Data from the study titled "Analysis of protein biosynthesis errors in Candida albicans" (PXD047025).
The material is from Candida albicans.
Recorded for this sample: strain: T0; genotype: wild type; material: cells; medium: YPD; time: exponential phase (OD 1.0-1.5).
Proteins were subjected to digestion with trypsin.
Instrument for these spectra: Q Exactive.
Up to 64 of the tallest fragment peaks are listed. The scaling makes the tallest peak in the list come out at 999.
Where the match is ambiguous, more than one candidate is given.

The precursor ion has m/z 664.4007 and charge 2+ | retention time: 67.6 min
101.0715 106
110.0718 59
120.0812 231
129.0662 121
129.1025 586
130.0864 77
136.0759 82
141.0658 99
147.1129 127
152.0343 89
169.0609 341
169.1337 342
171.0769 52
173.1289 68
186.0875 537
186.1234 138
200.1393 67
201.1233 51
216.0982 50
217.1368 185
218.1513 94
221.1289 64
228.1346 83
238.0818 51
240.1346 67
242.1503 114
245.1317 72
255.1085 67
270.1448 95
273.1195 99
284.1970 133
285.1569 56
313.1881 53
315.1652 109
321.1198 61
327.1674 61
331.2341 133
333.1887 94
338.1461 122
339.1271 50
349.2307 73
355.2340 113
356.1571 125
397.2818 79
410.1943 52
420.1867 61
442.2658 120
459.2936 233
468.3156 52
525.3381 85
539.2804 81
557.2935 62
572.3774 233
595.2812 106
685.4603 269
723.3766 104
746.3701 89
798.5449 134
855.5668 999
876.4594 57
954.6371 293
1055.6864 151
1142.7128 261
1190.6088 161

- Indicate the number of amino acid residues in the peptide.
  13 residues.

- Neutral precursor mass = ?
  First m/z − 1.00728, then × 2: 1326.787 Da.

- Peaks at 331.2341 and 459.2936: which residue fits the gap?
  The difference is 128.0595, which corresponds to glutamine (Q), residue mass 128.0586.

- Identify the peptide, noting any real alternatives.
  GQSTVGLLIQLAK, probability 0.99

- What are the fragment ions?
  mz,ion
855.5668,y8
129.1025,y1-H2O
186.0875,b2
169.0609,b2-NH3
954.6371,y9
685.4603,y6
1142.7128,y11
572.3774,y5
459.2936,y4
1055.6864,y10
798.5449,y7
331.2341,y3
284.1970,internal GLL
147.1129,y1
356.1571,b4-H2O
442.2658,y4-NH3
242.1503,internal IQ
355.2340,internal LIQ
101.0715,immonium Q
273.1195,b3
218.1513,y2
397.2818,internal GLLI
130.0864,y1-NH3
200.1393,y2-H2O
255.1085,b3-H2O
313.1881,internal QLA
468.3156,internal LLIQ
201.1233,y2-NH3
216.0982,internal QS

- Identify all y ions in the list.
  y1, y2, y3, y4, y5, y6, y7, y8, y9, y10 and y11.